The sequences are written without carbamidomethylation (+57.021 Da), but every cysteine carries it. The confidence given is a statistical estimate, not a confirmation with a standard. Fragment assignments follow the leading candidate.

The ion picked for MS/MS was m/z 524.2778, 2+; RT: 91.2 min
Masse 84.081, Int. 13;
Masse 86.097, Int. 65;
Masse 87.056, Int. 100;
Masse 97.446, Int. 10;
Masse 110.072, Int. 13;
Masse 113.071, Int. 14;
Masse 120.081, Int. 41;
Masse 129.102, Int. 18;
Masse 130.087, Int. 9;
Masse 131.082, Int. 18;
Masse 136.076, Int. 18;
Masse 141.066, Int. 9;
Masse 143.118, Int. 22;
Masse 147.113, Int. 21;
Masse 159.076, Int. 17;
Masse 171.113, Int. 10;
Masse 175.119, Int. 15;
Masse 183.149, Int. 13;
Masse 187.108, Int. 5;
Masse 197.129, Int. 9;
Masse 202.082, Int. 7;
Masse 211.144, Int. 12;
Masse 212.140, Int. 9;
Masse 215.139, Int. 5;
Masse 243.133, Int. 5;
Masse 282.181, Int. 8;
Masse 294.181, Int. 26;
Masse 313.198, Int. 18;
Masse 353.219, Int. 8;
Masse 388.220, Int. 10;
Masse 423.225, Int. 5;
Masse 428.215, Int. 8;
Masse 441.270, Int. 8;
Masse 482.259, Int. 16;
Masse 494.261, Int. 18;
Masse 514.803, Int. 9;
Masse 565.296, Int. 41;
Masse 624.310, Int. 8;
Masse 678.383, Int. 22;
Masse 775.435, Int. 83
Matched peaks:
mz,ion
147.113,y_1 +K
294.181,y_2 +F
423.225,y_3 +E
494.261,y_4 +A
565.296,y_5 +A
678.383,y_6 +L
775.435,y_7 +P
388.220,y_7++
159.076,b_2 +AS
129.102,y_1-H2O
130.087,y_1-NH3
141.066,b_2-H2O
131.082,a_2
183.149,internal PL-CO
202.082,internal SN
211.144,internal PL
282.181,internal PLA
353.219,internal PLAA
482.259,internal PLAAE
84.081,K-NH3 immonium
86.097,L/I immonium
87.056,N immonium
120.081,F immonium
Peptide matches:
1. ASNPLAAEFK	0.99
Modifications: none | Formula: C47H74N12O15 | Calculated monoisotopic mass: 1046.5397 Da | Matched intensity: 76% | Bond coverage: 8 of 9 | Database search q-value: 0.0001 | Source protein: Rho guanine nucleotide exchange factor 11 (Arhgef11, Q68FM7) | Position in protein: 978-987 | Stretches of unproven order: A1-S2

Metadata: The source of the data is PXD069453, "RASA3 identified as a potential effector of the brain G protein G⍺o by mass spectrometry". In terms of species, the sample is from Mus musculus. Experimental condition: material: whole brain lysate immunoprecipitate; treatment: control IgG IP; extract: gel plug in-gel tryptic digest. Protease for the digest: trypsin. MS/MS on Q Exactive Plus, fragmentation by HCD.